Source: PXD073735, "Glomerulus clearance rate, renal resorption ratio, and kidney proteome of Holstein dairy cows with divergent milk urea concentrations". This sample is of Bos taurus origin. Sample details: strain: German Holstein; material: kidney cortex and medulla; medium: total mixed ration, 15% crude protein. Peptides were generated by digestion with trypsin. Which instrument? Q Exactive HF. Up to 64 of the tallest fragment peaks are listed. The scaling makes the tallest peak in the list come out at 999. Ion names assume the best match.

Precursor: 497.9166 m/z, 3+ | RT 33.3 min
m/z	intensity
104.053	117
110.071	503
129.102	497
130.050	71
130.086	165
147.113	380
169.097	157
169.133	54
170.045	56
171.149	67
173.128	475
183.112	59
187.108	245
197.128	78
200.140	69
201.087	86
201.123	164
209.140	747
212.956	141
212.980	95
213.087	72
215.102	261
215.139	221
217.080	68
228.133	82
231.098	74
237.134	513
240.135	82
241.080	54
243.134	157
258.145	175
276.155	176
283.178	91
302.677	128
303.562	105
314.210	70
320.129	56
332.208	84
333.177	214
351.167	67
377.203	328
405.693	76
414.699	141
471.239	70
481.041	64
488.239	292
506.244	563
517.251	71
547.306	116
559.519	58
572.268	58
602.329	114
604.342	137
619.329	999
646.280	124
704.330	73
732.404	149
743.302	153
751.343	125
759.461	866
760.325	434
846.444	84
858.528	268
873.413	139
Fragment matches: 104.053: imm M, 129.102: y1-H2O, 130.086: y1-NH3, 147.113: y1, 258.145: y2-H2O, 276.155: y2, 377.203: y3, 488.239: y4-H2O, 506.244: y4, 517.251: b5, 619.329: y5, 646.280: b6, 732.404: y6, 743.302: b7-NH3, 760.325: b7, 846.444: y7, 873.413: b8
Proposed peptide: MKGEAENILETEK
Confidence: 0.99
PTMs: none; Elemental formula: C62H106N16O24S; Precursor error: -0.5 ppm; Intensity explained: 39%; Cleavages seen: 8 of 12; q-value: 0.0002; Taxon: Bos taurus; Measured neutral mass: 1490.728 Da; Residues the ladder does not order: M1-A5
Further peaks fit a co-eluting peptide: HVLVTLGEK, charge 2, m/z 498.30; its peaks: 237.134: b2, 333.177: y3, 547.306: y5, 759.461: y7, 858.528: y8